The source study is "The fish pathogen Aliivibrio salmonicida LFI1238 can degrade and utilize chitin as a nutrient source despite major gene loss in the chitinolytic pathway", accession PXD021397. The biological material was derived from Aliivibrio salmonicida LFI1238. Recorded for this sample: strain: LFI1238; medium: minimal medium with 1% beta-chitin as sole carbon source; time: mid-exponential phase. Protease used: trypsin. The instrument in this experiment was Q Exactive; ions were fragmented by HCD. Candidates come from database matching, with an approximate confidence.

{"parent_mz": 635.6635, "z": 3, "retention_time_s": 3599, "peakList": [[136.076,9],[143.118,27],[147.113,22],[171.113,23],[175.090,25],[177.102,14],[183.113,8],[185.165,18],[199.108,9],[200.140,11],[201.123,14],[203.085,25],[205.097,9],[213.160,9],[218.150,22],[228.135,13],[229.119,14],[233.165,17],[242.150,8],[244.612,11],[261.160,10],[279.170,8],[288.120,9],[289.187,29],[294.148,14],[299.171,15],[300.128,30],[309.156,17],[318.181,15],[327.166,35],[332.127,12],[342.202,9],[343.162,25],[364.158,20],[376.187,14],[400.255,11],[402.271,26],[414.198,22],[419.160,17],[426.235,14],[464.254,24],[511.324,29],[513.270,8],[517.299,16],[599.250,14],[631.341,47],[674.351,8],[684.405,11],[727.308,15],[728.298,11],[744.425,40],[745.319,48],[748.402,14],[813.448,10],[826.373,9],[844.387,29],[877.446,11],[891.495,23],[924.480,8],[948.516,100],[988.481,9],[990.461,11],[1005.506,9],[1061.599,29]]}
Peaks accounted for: 147.113 = y1, 218.150 = y2, 289.187 = y3, 402.271 = y4, 517.299 = y5, 631.341 = y6, 744.425 = y7, 891.495 = y8, 948.516 = y9, 1061.599 = y10, 203.085 = b2, 332.127 = b3, 419.160 = b4, 745.319 = b7, 844.387 = b8, 200.140 = y2-18, 201.123 = y2-17, 599.250 = b6-18, 727.308 = b7-18, 728.298 = b7-17, 826.373 = b8-18, 175.090 = a2, 177.102 = internal GF-28, 185.165 = internal VL-28, 199.108 = internal PT, 205.097 = internal GF, 213.160 = internal VL, 228.135 = internal QV, 229.119 = internal DL, 233.165 = internal FL-28, 261.160 = internal FL, 288.120 = internal AES, 309.156 = internal PTQ-18, 318.181 = internal LGF, 327.166 = internal PTQ, 343.162 = internal LND, 414.198 = internal SPTQ, 426.235 = internal PTQV
Sequence: MAESPTQVLGFLNDLAAK, 99%
Mods: none; Elemental formula: C84H137N21O27S; Theoretical neutral mass: 1903.9713 Da; Mass error: -1.4 ppm; Intensity explained: 70%; Cleavages seen: 14 of 17; Source protein: oligopeptidase A (prlC, B6EP81); Protein positions: 287-304; Stretches of unproven order: M1-A2, P5-Q7
Likely also present: GLQFLDLIQEGNIGLM[+15.9949]K/3 at m/z 635.68, with 171.113 = b2, 294.148 = y2, 299.171 = b3, 464.254 = y4, 674.351 = b6, 748.402 = y7, 877.446 = y8, 1005.506 = y9